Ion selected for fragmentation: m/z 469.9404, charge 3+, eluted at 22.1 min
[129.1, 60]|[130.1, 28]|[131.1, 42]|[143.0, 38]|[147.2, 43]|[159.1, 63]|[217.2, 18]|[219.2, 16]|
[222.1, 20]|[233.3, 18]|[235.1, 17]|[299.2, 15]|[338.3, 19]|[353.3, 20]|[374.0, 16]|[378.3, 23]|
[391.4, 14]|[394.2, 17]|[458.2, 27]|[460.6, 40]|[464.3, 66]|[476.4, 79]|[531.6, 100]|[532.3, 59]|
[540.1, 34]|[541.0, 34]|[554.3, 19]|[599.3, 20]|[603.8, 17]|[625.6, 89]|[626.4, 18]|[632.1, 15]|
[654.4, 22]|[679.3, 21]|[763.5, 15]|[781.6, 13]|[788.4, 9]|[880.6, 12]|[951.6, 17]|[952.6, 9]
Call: GTGLQAVQQHIKK
Confidence in the match: 0.99
Competing matches: none
Mods: none | Precursor error: -0.0 ppm | Bonds covered: 7 of 12 | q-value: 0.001 | Protein: Spectrin beta chain (Sptbn4, Q8VIE5) | Location: 1540-1552 | Precursor neutral mass: 1406.799 Da | Order taken from the database: G1-T2, G3-L4, Q9-K12
Explained peaks:
| m/z | ion |
|---|---|
| 147.2 | y1 |
| 781.6 | y6 |
| 391.4 | y6++ |
| 880.6 | y7 |
| 951.6 | y8 |
| 476.4 | y8++ |
| 540.1 | y9++ |
| 625.6 | y11++ |
| 159.1 | b2 |
| 378.3 | b8++ |
| 129.1 | y1-H2O |
| 131.1 | a2 |
| 464.3 | parent-H2O+++ |
| 952.6 | y8 isotope |

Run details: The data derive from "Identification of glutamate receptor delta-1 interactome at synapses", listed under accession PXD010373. Sampled organism(s): Mus musculus. Conditions of this sample: strain: Swiss; material: brain synaptic membrane fraction; time: postnatal day 15; extract: immunoprecipitation, on-bead tryptic digest. For digestion, trypsin was used. Instrument: Orbitrap Fusion Lumos; fragmentation: HCD. Fragment masses are of low resolution, good to about 0.5 m/z.